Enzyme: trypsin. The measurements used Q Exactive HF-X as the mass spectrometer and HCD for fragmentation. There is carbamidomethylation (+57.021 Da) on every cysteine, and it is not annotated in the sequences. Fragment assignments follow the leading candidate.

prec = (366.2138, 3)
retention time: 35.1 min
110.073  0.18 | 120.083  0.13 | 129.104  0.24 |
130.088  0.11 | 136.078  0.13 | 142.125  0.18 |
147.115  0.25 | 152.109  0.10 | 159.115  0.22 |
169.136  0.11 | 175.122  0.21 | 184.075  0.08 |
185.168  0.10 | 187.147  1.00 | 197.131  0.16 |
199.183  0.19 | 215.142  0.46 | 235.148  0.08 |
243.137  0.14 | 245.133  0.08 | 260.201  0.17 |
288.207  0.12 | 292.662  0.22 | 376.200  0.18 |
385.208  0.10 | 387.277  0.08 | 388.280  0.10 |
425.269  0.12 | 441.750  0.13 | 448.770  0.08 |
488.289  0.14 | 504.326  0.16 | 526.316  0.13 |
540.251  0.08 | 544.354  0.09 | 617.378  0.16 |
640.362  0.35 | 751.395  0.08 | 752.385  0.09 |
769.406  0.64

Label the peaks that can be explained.
187.15 (a2), 769.41 (y6), 215.14 (b2), 640.36 (y5), 175.12 (y1), 110.07 (imm. H), 376.20 (y6-H2O++), 197.13 (b2-H2O), 243.14 (internal-IE), 526.32 (y4), 441.75 (y7++), 288.21 (y2), 425.27 (y3), 385.21 (y6++), 752.39 (y6-NH3), 751.40 (y6-H2O)

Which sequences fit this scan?
LTIENTHLR - 0.99